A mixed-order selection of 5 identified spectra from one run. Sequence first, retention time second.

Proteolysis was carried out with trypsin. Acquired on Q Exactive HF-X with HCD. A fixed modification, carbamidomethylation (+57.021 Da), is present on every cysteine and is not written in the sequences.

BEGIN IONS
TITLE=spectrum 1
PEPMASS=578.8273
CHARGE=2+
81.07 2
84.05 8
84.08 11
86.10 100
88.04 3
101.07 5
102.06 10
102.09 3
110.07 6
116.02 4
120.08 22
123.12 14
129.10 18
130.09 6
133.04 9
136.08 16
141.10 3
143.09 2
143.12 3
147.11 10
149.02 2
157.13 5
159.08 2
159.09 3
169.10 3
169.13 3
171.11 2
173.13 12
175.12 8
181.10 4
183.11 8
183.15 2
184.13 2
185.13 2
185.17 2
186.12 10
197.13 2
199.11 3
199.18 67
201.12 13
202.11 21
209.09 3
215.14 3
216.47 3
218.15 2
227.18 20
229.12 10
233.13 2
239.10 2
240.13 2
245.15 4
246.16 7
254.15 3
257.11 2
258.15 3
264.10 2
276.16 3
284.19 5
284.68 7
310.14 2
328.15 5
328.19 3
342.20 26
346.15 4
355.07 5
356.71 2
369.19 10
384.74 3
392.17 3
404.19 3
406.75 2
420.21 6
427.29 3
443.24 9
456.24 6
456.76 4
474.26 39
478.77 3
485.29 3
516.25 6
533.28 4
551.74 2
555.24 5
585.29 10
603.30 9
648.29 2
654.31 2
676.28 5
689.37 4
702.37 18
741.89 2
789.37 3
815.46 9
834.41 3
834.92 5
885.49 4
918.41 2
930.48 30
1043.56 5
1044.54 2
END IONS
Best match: LLDIVEPTEK - 99%
Annotation:
immonium E-H2O: 84.05
immonium K-NH3: 84.08
immonium L/I: 86.10
immonium D: 88.04
immonium E: 102.06
y1-H2O: 129.10
y1-NH3: 130.09
y1: 147.11
int PT-CO: 171.11
int PT-H2O: 181.10
int PT: 199.11
a2: 199.18
int LD-CO: 201.12
b2: 227.18
int LD: 229.12
y2-H2O: 258.15
y2: 276.16
int EPT-H2O: 310.14
int EPT: 328.15
int DIV: 328.19
b3: 342.20
y4-H2O: 456.24
y4: 474.26
y5-H2O: 585.29
y5: 603.30
y6: 702.37
y7: 815.46
y8: 930.48
y9: 1043.56
tR = 56.9 min

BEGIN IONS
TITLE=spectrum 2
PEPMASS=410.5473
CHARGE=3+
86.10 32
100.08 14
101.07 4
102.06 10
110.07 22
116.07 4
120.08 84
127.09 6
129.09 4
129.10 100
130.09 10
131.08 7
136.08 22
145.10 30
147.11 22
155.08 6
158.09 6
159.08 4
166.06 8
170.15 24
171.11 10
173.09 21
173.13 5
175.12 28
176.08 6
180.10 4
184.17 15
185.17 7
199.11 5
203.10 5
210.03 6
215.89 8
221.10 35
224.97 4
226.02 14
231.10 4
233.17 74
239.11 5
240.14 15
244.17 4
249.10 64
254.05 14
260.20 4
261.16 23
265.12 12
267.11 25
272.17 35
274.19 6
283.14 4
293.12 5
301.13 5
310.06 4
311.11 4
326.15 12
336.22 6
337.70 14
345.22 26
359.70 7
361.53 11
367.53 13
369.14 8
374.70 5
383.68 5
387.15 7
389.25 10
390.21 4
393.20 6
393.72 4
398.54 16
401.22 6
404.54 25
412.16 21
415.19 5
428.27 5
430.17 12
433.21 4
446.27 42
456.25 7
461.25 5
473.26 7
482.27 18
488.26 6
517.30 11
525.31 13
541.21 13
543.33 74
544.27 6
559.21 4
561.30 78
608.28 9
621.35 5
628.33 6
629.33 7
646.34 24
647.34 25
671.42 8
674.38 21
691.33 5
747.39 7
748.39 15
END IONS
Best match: EHYEKPTAVR - 99%
Annotation:
a1: 102.06
immonium H: 110.07
immonium Y: 136.08
y1-NH3: 158.09
y1: 175.12
a2: 239.11
b2-H2O: 249.10
b2: 267.11
y5^2: 272.17
y2: 274.19
y6^2: 336.22
y3: 345.22
y9^3: 367.53
b6-H2O^2: 383.68
prec-H2O^3: 404.54
b3-H2O: 412.16
y4-H2O: 428.27
b3: 430.17
y4: 446.27
y8-H2O^2: 473.26
y8^2: 482.27
y5-H2O: 525.31
b4-H2O: 541.21
y5: 543.33
b4: 559.21
y6: 671.42
tR = 19.9 min

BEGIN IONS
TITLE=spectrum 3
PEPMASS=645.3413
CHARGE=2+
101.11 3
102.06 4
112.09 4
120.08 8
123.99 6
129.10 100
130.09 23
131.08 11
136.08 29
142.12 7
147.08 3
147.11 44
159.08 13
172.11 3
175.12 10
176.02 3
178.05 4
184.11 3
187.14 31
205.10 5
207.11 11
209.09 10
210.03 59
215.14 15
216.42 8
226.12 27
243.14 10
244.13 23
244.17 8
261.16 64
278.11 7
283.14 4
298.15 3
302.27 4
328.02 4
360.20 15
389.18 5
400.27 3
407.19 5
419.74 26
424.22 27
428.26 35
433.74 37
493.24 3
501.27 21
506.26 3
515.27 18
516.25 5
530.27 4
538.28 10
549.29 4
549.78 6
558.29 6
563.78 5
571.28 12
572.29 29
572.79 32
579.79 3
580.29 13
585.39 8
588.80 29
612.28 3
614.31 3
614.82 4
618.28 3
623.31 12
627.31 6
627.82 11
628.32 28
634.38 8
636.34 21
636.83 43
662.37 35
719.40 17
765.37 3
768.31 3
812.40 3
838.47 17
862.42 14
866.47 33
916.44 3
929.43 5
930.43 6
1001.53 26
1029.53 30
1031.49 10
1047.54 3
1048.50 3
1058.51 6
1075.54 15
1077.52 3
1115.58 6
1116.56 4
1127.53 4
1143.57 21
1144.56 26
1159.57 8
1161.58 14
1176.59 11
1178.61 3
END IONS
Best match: VTGR(me)PHGFYNK - 99%
Annotation:
immonium K: 101.11
immonium F: 120.08
y1-H2O: 129.10
y1-NH3: 130.09
int TG-CO: 131.08
immonium Y: 136.08
y1: 147.11
int TG: 159.08
int GF: 205.10
y2-H2O: 243.14
y2-NH3: 244.13
y2: 261.16
int YN: 278.11
b7^2: 360.20
a4: 400.27
y3-NH3: 407.19
y3: 424.22
b4: 428.26
b8^2: 433.74
b9-H2O^2: 506.26
b9^2: 515.27
b10-NH3^2: 563.78
y4: 571.28
b10^2: 572.29
b10^2 iso1: 572.79
a6: 634.38
prec-H2O^2: 636.34
prec-NH3^2: 636.83
b6: 662.37
b7: 719.40
y6: 765.37
a8: 838.47
y7: 862.42
b8: 866.47
a9: 1001.53
b9: 1029.53
a10: 1115.58
b10: 1143.57
b10 iso1: 1144.56
tR = 22.7 min

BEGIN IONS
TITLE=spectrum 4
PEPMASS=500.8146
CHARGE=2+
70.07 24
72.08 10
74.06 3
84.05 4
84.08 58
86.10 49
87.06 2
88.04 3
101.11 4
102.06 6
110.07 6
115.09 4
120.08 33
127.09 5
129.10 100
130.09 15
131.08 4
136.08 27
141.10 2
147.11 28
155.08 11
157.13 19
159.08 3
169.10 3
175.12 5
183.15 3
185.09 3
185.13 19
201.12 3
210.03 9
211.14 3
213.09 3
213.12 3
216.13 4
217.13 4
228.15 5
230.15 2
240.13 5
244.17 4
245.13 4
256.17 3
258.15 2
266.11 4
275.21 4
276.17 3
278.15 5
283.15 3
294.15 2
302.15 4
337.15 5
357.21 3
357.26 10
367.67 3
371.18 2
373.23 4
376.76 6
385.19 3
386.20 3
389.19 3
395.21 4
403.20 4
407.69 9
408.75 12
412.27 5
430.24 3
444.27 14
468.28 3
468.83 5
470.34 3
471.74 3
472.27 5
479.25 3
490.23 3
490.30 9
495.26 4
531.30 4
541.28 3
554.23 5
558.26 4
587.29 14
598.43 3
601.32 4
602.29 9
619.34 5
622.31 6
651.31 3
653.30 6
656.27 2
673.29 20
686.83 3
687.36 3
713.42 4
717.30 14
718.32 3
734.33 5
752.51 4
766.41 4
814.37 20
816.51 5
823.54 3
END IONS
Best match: LAAM(ox)KLPIK - 99%
Annotation:
immonium P: 70.07
immonium K-NH3: 84.08
immonium L/I: 86.10
immonium K: 101.11
y1-H2O: 129.10
y1-NH3: 130.09
y1: 147.11
a2: 157.13
b2: 185.13
b3: 256.17
y6^2: 373.23
y7-CH4SO^2: 376.76
b4-H2O: 385.19
b4: 403.20
y7^2: 408.75
y8-CH4SO^2: 412.27
y8^2: 444.27
y4: 470.34
b5: 531.30
y5: 598.43
y7-CH4SO: 752.51
y7: 816.51
y8-CH4SO: 823.54
Likely also present: RAPFDM(ox)FEGGTKK [z=3] - b2 228.15, y2 275.21, b4 472.27, y5 490.30, b5 587.29, y6 619.34, b6 734.33, y7 766.41
tR = 32.3 min

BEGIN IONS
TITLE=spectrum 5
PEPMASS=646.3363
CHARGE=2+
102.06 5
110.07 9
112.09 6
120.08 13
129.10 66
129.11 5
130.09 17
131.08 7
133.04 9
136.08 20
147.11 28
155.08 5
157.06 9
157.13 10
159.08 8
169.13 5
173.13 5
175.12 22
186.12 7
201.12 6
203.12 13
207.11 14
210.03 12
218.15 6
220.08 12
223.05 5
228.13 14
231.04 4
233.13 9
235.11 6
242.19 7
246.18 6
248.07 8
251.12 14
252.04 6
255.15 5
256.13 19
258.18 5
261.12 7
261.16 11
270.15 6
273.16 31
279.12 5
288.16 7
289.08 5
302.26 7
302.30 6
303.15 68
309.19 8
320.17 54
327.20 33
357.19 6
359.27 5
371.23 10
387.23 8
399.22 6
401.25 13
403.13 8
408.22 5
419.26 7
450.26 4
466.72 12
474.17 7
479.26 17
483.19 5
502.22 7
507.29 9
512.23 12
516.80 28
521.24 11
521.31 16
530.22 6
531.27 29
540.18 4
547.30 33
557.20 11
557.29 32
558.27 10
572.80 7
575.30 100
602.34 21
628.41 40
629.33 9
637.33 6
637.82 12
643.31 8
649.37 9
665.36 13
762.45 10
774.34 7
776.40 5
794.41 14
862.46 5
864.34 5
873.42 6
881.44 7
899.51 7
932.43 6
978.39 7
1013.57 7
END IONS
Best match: FMNHLMVSGKK - 99%
Annotation:
immonium H: 110.07
immonium F: 120.08
y1-H2O: 129.10
y1-NH3: 130.09
y1: 147.11
a2: 251.12
y2-NH3: 258.18
b2: 279.12
y4-H2O: 401.25
y4: 419.26
y8^2: 450.26
a4: 502.22
y9^2: 507.29
b4: 530.22
y10^2: 572.80
prec-H2O^2: 637.33
prec-NH3^2: 637.82
b5: 643.31
y6: 649.37
y7: 762.45
b6: 774.34
b7: 873.42
y8: 899.51
y9: 1013.57
tR = 28.7 min